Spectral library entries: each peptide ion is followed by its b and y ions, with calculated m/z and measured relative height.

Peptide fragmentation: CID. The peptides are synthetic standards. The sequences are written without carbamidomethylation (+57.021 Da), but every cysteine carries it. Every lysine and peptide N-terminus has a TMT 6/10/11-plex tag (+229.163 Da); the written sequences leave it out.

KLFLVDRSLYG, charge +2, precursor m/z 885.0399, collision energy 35
(530.370 130) [b5^2]; (587.428 669) [b1]; (595.320 989) [y5]; (665.934 210) [b7^2]; (700.512 519) [b2]
(709.450 110) [b8^2]; (710.347 210) [y6]; (765.992 400) [b9^2]; (809.415 160) [y7]; (847.581 889) [b3]
(922.499 110) [y8]; (960.665 190) [b4]; (1059.733 180) [b5]; (1069.568 210) [y9]; (1174.760 999) [b6]
(1182.652 300) [y10]

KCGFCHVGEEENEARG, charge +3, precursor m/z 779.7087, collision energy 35
(303.178 150) [y3]; (374.233 20) [b2^2]; (402.744 30) [b3^2]; (432.220 30) [y4]; (467.199 10) [y8^2]
(476.278 90) [b4^2]; (545.244 20) [y10^2]; (546.263 150) [y5]; (556.293 340) [b5^2]; (587.428 60) [b1]
(613.773 50) [y11^2]; (624.823 809) [b6^2]; (674.357 529) [b7^2]; (675.306 220) [y6]; (693.789 40) [y12^2]
(702.868 240) [b8^2]; (747.459 400) [b2]; (767.323 160) [y13^2]; (795.834 20) [y14^2]; (804.348 190) [y7]
(831.910 200) [b10^2]; (875.849 20) [y15^2]; (896.432 230) [b11^2]; (933.391 100) [y8]; (951.549 80) [b4]
(953.453 150) [b12^2]; (990.412 999) [y9]; (1017.974 450) [b13^2]; (1053.493 50) [b14^2]; (1089.481 400) [y10]
(1111.579 90) [b5]; (1226.540 110) [y11]; (1248.638 30) [b6]; (1386.570 40) [y12]; (1750.691 10) [y15]

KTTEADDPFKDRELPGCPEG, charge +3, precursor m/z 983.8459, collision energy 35
(302.135 10) [y3]; (552.819 20) [b6^2]; (587.428 30) [b1]; (610.332 30) [b7^2]; (616.240 40) [y6]
(729.324 20) [y7]; (789.523 10) [b3]; (817.414 10) [y12^2]; (865.940 999) [y13^2]; (911.022 20) [b10^2]
(918.566 40) [b4]; (923.454 130) [y14^2]; (968.535 50) [b11^2]; (1014.467 80) [y9]; (1016.486 30) [y16^2]
(1104.630 130) [b6]; (1111.107 20) [b13^2]; (1129.494 10) [y10]; (1167.649 50) [b14^2]; (1219.657 430) [b7]
(1730.873 10) [y13]

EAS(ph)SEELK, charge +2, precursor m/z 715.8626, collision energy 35
(359.213 352) [b1]; (374.226 147) [y4^2]; (376.276 631) [y1]; (417.742 29) [y5^2]; (430.250 191) [b2]
(489.360 470) [y2]; (501.241 44) [y6^2]; (536.760 44) [y7^2]; (597.248 118) [b3]; (618.402 602) [y3]
(684.280 999) [b4]; (747.445 206) [y4]; (813.323 132) [b5]; (834.477 676) [y5]; (942.365 250) [b6]
(1001.475 73) [y6]; (1055.450 206) [b7]; (1072.512 73) [y7]

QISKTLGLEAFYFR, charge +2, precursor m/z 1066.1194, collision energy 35
(322.187 25) [y2]; (358.229 341) [b1]; (471.313 215) [b2]; (473.245 25) [y7^2]; (485.251 139) [y3]
(558.345 89) [b3]; (593.882 114) [b7^2]; (632.319 101) [y4]; (650.424 51) [b8^2]; (703.356 999) [y5]
(714.945 240) [b9^2]; (750.464 759) [b10^2]; (787.451 63) [y11^2]; (823.998 936) [b11^2]; (830.967 291) [y12^2]
(832.399 266) [y6]; (887.509 405) [y13^2]; (905.529 38) [b12^2]; (915.603 354) [b4]; (945.483 101) [y7]
(979.064 746) [b13^2]; (1002.504 670) [y8]; (1016.650 480) [b5]; (1115.588 215) [y9]; (1129.734 278) [b6]
(1186.756 177) [b7]; (1216.636 266) [y10]; (1299.840 215) [b8]; (1428.883 607) [b9]; (1499.920 114) [b10]
(1573.894 63) [y11]; (1646.988 51) [b11]; (1660.926 152) [y12]; (1774.010 89) [y13]; (1810.052 25) [b12]
(1957.120 89) [b13]

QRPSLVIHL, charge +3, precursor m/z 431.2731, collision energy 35
(132.102 10) [y1]; (257.669 30) [b2^2]; (269.161 50) [y2]; (382.245 20) [y3]; (406.253 10) [b5^2]
(455.787 140) [b6^2]; (512.329 999) [b7^2]; (514.330 20) [b2]; (580.859 420) [b8^2]; (778.482 10) [y7]
(910.567 30) [b6]; (1023.651 20) [b7]

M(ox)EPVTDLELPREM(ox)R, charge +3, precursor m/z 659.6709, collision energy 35
(322.154 30) [y2]; (377.206 20) [b1]; (409.221 30) [y6^2]; (530.284 120) [y8^2]; (638.322 999) [y10^2]
(687.856 10) [y11^2]; (704.351 10) [y5]; (736.382 20) [y12^2]; (828.429 70) [b12^2]; (901.947 10) [b13^2]
(918.444 50) [b6]; (1160.571 10) [b8]